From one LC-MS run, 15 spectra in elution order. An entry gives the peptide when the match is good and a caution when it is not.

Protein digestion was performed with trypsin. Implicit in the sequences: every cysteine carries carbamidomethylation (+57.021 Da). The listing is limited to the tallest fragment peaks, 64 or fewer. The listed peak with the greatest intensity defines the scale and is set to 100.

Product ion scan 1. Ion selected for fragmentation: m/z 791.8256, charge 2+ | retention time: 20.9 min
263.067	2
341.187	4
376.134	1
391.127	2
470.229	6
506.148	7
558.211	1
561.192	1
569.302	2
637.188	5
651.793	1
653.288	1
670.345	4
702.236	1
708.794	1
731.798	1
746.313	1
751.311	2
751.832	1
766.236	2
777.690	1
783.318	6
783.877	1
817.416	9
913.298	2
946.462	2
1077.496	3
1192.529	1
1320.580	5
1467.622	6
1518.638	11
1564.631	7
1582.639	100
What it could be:
1) DM[Oxidation]QDMEFTVEHGK (0.99)
Modifications: oxidation on M2 | Monoisotopic mass: 1581.6439 Da | Share of listed intensity explained: 85% | Cleavages seen: 10 of 12 | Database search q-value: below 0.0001
Assigned peaks: y3 +HGK at 341.187, y4 +E at 470.229, y5 +V at 569.302, y6 +T at 670.345, y7 +F at 817.416, y8 +E at 946.462, y9 +M at 1077.496, y10 +D at 1192.529, y11 +Q at 1320.580, y12 +M[Oxidation] at 1467.622, b2 +DM[Oxidation] at 263.067, b3 +Q at 391.127, b4 +D at 506.148, b5 +M at 637.188, b6 +E at 766.236, b7 +F at 913.298, y11-H2O++ at 651.793, b6-CH4SO at 702.236, parent-NH3++ at 783.318, parent at 1582.639

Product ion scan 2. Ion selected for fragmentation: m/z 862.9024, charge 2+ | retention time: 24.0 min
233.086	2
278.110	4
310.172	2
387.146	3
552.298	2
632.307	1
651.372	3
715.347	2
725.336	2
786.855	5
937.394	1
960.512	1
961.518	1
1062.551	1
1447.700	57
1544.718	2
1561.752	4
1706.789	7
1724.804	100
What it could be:
1) YNPSSDTATHVELYK (0.99)
Modifications: none | Monoisotopic mass: 1723.8053 Da | Share of listed intensity explained: 92% | Cleavages seen: 8 of 14 | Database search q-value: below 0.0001
Assigned peaks: y2 +YK at 310.172, y4 +EL at 552.298, y5 +V at 651.372, y8 +ATH at 960.512, y11++ +SDT at 632.307, y13 +PS at 1447.700, y14 +N at 1561.752, b2 +YN at 278.110, b9 at 937.394, y13-H2O++ at 715.347, y14-NH3 at 1544.718, parent at 1724.804, PSSD internal at 387.146, y8 iso1 at 961.518

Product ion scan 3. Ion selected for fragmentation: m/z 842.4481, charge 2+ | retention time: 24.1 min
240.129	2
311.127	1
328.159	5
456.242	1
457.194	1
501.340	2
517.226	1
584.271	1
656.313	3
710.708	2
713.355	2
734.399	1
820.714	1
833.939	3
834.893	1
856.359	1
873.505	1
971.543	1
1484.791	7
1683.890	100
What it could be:
1) AQQKQEQDLNQLLK (0.90)
Modifications: none | Monoisotopic mass: 1682.8951 Da | Share of listed intensity explained: 91% | Cleavages seen: 5 of 13 | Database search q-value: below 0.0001
Assigned peaks: y4 at 501.340, y8 at 971.543, y12 at 1484.791, b3 +AQQ at 328.159, b6 +KQE at 713.355, b11++ at 656.313, y12-NH3++ at 734.399, b3-NH3 at 311.127, parent-NH3++ at 833.939, parent at 1683.890

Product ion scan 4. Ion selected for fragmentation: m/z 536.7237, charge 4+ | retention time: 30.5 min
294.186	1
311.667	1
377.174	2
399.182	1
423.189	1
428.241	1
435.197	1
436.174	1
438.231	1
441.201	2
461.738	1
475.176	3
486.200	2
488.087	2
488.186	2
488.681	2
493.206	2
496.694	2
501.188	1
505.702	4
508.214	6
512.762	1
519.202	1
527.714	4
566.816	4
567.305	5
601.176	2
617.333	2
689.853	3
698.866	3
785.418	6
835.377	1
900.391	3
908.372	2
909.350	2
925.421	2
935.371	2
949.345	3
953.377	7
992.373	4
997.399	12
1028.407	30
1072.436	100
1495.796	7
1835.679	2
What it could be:
1) RYSTDSSSSTSCYSPESSR (0.60)
Assigned peaks: y8++ at 493.206, b7++ at 399.182, b9++ +SS at 486.200, b10 +T at 1072.436, y9-H2O++ at 527.714, b9-H2O at 953.377

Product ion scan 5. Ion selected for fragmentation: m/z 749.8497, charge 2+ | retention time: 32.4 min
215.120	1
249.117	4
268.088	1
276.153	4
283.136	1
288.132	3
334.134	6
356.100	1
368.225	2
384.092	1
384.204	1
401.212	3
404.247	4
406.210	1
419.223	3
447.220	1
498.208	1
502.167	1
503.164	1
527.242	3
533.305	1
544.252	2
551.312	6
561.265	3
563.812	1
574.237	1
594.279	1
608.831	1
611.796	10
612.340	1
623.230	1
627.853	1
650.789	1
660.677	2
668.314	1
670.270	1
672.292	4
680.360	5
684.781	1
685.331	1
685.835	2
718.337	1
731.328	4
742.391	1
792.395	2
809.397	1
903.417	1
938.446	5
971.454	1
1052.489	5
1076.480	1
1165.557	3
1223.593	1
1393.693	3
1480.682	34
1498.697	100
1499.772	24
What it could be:
1) DFGIQEEEFKEK (0.90)
Modifications: none | Monoisotopic mass: 1497.6987 Da | Share of listed intensity explained: 47% | Cleavages seen: 6 of 11 | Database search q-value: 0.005
Assigned peaks: y2 +EK at 276.153, y3 +K at 404.247, y4 +F at 551.312, y5 +E at 680.360, y6 +E at 809.397, y7 +E at 938.446, b5 at 561.265, y4-H2O at 533.305, b6-H2O at 672.292, parent at 1498.697

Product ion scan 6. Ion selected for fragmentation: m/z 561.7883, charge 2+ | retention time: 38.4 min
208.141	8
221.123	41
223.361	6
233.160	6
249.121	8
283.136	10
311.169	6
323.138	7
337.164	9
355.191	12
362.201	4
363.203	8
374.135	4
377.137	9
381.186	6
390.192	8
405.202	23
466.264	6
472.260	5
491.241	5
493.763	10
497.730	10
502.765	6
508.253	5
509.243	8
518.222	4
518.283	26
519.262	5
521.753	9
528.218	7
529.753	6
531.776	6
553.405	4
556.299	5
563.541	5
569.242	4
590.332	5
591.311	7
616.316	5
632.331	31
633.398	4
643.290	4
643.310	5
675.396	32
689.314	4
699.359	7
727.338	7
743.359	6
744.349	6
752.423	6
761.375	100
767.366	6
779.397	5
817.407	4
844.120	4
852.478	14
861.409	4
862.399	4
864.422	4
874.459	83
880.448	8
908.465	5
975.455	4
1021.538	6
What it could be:
1) TFIENLTER (0.99)
Modifications: none | Monoisotopic mass: 1121.5717 Da | Share of listed intensity explained: 51% | Cleavages seen: 6 of 8 | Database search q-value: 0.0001
Assigned peaks: y3 +TER at 405.202, y4 +L at 518.283, y5 +N at 632.331, y6 +E at 761.375, y6++ at 381.186, y7 +I at 874.459, y8 +F at 1021.538, b2 +TF at 249.121, b3 +I at 362.201, b4 +E at 491.241, y6-H2O at 743.359, y6-NH3 at 744.349, y8-NH3++ at 502.765, a2 at 221.123

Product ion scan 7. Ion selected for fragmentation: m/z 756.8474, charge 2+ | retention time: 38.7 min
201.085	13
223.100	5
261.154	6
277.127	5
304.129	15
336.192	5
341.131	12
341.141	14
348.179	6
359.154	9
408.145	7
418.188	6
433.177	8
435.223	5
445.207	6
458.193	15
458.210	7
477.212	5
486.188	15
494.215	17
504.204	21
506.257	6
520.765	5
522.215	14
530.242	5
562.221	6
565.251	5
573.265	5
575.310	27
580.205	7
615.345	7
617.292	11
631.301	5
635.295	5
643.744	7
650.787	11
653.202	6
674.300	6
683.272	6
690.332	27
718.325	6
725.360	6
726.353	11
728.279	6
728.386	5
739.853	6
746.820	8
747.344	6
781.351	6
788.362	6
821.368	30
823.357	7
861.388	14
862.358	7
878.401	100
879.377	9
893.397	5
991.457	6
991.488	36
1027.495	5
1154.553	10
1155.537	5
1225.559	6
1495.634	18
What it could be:
1) EAASYLGMDLNNSK (0.99)
Modifications: none | Monoisotopic mass: 1511.6926 Da | Share of listed intensity explained: 52% | Cleavages seen: 8 of 13 | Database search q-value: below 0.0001
Assigned peaks: y3 +NSK at 348.179, y5 +LN at 575.310, y6 +D at 690.332, y7 +M at 821.368, y8 +G at 878.401, y9 +L at 991.488, y10 +Y at 1154.553, b2 +EA at 201.085, b4 +AS at 359.154, b5 +Y at 522.215, b6 +L at 635.295, b8 +GM at 823.357, y4-NH3 at 445.207, y8-NH3 at 861.388, b4-H2O at 341.141, b5-H2O at 504.204, b6-H2O at 617.292, b7-H2O at 674.300, ASYL internal at 435.223

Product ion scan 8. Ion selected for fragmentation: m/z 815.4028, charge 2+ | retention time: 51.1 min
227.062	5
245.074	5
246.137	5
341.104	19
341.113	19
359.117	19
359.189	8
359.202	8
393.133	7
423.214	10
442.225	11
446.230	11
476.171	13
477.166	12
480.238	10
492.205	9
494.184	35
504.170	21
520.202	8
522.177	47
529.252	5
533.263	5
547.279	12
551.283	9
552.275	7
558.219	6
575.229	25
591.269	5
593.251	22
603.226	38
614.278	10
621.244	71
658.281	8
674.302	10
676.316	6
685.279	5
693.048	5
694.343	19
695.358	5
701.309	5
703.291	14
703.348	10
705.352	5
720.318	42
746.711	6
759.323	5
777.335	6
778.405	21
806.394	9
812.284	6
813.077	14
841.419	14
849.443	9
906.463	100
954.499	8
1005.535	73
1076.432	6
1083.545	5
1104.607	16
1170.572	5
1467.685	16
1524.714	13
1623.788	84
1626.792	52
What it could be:
1) GTVTTSEIFFTSPSR (0.90)
Modifications: none | Monoisotopic mass: 1628.8046 Da | Share of listed intensity explained: 12% | Cleavages seen: 9 of 14 | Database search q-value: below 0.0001
Assigned peaks: y3 +PSR at 359.202, y4 +S at 446.230, y6 +FT at 694.343, y7 +F at 841.419, y8 +I at 954.499, y10 +SE at 1170.572, b4 at 359.189, b6 +TS at 547.279, b7 +E at 676.316, b10 +IFF at 1083.545, y9-H2O++ at 533.263, b5-H2O at 442.225, b6-H2O at 529.252, parent-H2O++ at 806.394

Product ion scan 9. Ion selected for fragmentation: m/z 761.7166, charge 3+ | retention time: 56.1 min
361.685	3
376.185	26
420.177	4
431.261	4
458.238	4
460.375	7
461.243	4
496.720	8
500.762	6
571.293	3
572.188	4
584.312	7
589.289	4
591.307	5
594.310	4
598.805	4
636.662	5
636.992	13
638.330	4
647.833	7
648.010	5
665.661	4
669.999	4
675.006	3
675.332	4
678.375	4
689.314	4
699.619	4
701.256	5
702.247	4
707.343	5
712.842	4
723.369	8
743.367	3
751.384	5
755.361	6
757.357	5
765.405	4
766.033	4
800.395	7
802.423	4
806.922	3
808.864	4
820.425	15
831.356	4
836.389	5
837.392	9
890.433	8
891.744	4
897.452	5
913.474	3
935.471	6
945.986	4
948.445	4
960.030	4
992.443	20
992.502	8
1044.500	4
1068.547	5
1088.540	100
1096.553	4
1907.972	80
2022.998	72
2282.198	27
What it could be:
1) FLDPPLHEFVPTEEEDIKK (0.90)
Modifications: none | Monoisotopic mass: 2282.1471 Da | Share of listed intensity explained: 57% | Cleavages seen: 8 of 18 | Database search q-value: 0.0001
Assigned peaks: y7 at 890.433, y9 +PT at 1088.540, y10++ +V at 594.310, y16 at 1907.972, y16+++ at 636.662, y17 +D at 2022.998, y17+++ at 675.006, y18++ +L at 1068.547, b3 +FLD at 376.185, b7 at 820.425, b9 +EF at 1096.553, b16++ at 948.445, y12-H2O++ at 723.369, y15-NH3++ at 897.452, y16-NH3++ at 945.986, b7-H2O at 802.423, PTEEED internal at 701.256

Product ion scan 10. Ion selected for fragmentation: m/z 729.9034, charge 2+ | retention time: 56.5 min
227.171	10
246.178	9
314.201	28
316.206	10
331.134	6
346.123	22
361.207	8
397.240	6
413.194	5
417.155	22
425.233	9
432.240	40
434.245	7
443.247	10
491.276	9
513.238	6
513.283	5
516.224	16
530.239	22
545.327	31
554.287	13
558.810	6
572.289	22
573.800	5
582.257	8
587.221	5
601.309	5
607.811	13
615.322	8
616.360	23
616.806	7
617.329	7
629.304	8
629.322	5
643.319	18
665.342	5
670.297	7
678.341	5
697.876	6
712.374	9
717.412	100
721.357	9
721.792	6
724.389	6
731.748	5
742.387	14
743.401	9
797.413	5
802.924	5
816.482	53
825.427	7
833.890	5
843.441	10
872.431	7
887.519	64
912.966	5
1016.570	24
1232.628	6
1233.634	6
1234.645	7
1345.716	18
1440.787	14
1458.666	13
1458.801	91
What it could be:
1) ILSEEAVTAIADVK (0.99)
Modifications: none | Monoisotopic mass: 1457.7977 Da | Share of listed intensity explained: 70% | Cleavages seen: 12 of 13 | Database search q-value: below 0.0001
Assigned peaks: y2 +VK at 246.178, y3 +D at 361.207, y4 +A at 432.240, y5 +I at 545.327, y6 +A at 616.360, y7 +T at 717.412, y8 +V at 816.482, y9 +A at 887.519, y10 +E at 1016.570, y12 +SE at 1232.628, y12++ at 616.806, y13 +L at 1345.716, b2 +IL at 227.171, b3 +S at 314.201, b4 +E at 443.247, b5 +E at 572.289, b6 +A at 643.319, b7 +V at 742.387, b8 +T at 843.441, y12-H2O++ at 607.811, b4-H2O at 425.233, b5-H2O at 554.287, b7-H2O at 724.389, b8-H2O at 825.427, parent at 1458.801, SEE internal at 346.123, y12 iso1 at 1233.634, y12 iso2 at 1234.645

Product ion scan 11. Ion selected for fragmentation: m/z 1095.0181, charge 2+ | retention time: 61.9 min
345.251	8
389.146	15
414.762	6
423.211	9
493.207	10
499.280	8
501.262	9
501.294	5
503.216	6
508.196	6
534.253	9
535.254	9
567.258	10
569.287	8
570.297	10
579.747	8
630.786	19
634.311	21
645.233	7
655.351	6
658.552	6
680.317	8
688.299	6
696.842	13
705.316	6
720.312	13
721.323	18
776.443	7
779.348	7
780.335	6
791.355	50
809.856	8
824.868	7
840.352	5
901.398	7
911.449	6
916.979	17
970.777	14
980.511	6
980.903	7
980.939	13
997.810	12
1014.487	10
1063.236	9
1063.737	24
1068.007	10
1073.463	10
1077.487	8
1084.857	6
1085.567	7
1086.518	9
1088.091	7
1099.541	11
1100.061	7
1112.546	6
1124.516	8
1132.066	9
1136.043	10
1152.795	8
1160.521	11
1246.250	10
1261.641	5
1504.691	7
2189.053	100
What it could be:
1) VIENAQMDIPEAMIETQTR (0.60)
Assigned peaks: y5 at 634.311, b6 at 655.351, b8 +MD at 901.398, b9 +I at 1014.487, parent-NH3++ at 1086.518, parent at 2189.053

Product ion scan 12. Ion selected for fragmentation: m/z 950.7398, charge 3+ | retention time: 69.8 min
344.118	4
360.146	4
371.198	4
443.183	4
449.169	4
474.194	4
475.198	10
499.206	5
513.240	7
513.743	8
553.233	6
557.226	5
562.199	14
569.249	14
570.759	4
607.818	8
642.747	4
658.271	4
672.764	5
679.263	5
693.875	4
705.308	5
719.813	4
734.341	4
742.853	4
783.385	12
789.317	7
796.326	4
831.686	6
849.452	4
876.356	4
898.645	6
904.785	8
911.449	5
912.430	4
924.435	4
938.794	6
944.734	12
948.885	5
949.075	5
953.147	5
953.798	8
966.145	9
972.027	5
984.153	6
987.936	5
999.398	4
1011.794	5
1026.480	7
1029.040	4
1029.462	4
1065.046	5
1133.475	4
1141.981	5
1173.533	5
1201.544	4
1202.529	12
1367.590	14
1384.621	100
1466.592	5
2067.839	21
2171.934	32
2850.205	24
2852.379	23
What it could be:
1) [Gln->pyro-Glu]-QSYSMVDDTHYGVPFDNGATIACYR (0.90)
Modifications: cyclisation to pyroglutamate on the N-terminus | Monoisotopic mass: 2849.2061 Da | Share of listed intensity explained: 53% | Cleavages seen: 8 of 24 | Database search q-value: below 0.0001
Assigned peaks: y4 at 569.249, y6 +TI at 783.385, y8 +GA at 911.449, y9++ +N at 513.240, y10++ +D at 570.759, y12 +PF at 1384.621, y19 at 2171.934, y21++ +MV at 1201.544, b4 at 449.169, b6 +MV at 679.263, b13 at 1466.592, b19 at 2067.839, y12-NH3 at 1367.590, y16-NH3++ at 912.430, b3-H2O at 344.118, b5-H2O at 562.199, parent-H2O+++ at 944.734, parent at 2850.205, y9++ iso1 at 513.743

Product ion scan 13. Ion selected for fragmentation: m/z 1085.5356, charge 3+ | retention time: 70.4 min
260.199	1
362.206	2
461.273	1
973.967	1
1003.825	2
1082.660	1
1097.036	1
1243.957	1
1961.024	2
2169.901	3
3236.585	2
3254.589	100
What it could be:
1) TFIVTNEDGSETPRVDSIETPDDYTLVIK (0.60)
Assigned peaks: y2 +IK at 260.199, y17 at 1961.024, b3 +TFI at 362.206, b4 +V at 461.273, parent at 3254.589

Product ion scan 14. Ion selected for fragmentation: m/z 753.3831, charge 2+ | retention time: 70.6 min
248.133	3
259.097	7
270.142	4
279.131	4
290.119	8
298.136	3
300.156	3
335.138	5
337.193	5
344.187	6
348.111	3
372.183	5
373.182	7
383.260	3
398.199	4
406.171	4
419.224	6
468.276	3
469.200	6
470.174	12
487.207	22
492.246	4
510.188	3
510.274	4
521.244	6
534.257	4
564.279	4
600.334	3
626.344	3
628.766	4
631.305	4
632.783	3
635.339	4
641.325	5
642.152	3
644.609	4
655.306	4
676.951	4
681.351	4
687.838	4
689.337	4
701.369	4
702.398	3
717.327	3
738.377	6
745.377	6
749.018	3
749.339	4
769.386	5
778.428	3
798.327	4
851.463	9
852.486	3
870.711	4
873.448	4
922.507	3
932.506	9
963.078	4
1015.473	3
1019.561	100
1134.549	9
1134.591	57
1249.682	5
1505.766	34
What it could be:
1) SGNIDPAIMEFIAK (0.90)
Modifications: none | Monoisotopic mass: 1504.7596 Da | Share of listed intensity explained: 51% | Cleavages seen: 7 of 13 | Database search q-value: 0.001
Assigned peaks: y6 at 738.377, y7 +I at 851.463, y8 +A at 922.507, y9 +P at 1019.561, y9++ at 510.274, y10 +D at 1134.591, y12++ +NI at 681.351, b3 +SGN at 259.097, b4 +I at 372.183, b5 +D at 487.207, b7 +PA at 655.306, y13-NH3++ at 701.369, b5-H2O at 469.200, b5-NH3 at 470.174, a4 at 344.187

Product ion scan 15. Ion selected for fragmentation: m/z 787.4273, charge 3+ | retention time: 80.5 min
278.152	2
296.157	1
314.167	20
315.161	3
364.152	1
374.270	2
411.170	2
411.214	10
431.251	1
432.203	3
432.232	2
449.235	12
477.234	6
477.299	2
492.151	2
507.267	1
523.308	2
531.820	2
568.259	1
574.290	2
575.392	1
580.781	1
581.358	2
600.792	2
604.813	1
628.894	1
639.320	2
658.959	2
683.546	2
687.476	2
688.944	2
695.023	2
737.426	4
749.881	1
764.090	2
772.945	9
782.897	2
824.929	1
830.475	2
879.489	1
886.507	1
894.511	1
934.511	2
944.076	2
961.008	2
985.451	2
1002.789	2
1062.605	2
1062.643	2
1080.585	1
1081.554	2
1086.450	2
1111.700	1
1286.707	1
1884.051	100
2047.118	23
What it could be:
1) AELYPEIAPNTVNNFISLVKK (0.90)
Modifications: none | Monoisotopic mass: 2359.2787 Da | Share of listed intensity explained: 66% | Cleavages seen: 9 of 20 | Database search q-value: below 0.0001
Assigned peaks: y3 +VKK at 374.270, y6 +ISL at 687.476, y9 +NNF at 1062.643, y9++ at 531.820, y10++ +V at 581.358, y13++ +PNT at 737.426, y14++ +A at 772.945, y17 +PEI at 1884.051, y18 +Y at 2047.118, b3 +AEL at 314.167, b4 +Y at 477.234, b5 +P at 574.290, y9-NH3++ at 523.308, b3-H2O at 296.157